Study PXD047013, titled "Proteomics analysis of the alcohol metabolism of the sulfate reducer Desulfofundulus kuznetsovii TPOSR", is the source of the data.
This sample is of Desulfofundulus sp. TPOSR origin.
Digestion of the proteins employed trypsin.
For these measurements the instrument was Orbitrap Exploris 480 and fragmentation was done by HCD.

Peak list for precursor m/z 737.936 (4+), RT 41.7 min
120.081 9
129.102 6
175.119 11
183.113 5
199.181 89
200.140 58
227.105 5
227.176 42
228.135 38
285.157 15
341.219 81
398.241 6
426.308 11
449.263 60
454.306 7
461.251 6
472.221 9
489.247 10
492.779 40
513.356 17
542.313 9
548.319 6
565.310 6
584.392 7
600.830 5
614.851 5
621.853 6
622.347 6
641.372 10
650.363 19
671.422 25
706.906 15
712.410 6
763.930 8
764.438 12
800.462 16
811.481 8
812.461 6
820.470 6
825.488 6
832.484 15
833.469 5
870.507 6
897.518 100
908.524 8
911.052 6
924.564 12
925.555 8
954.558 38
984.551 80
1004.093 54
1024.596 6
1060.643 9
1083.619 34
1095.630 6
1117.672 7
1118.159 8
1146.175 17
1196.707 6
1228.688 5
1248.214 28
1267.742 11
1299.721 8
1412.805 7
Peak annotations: [(175.119, "y1 +R"), (513.356, "y4 +PIK"), (584.392, "y5 +A"), (671.422, "y6 +S"), (800.462, "y7 +E"), (897.518, "y8 +P"), (449.263, "y8^2"), (984.551, "y9 +S"), (492.779, "y9^2"), (1083.619, "y10 +V"), (542.313, "y10^2"), (1196.707, "y11 +I"), (1267.742, "y12 +A"), (954.558, "y18^2"), (1004.093, "y19^2 +V"), (1060.643, "y20^2 +I"), (1146.175, "y22^2 +GN"), (1248.214, "y24^2 +GF"), (832.484, "y24^3"), (227.176, "b2 +LI"), (341.219, "b3 +N"), (454.306, "b4 +I"), (200.140, "y3-NH3^2"), (641.372, "b6-NH3"), (1024.596, "b10-NH3"), (199.181, "a2"), (426.308, "a4"), (227.105, "PE internal"), (228.135, "IN internal"), (285.157, "NIG internal"), (398.241, "INIG internal"), (120.081, "imm(F)")]
First choice: LINIGFGNIVSANRIVAIVSPESAPIKR [near certain, 99%]
PTMs: none
Theoretical neutral mass: 2947.6971 Da
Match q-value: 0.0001
Protein: Putative regulatory protein SAMN02745219_00477 (SAMN02745219_00477, A0A1M6BQF0)
Residues: 5-32
Observed mass: 2947.715 Da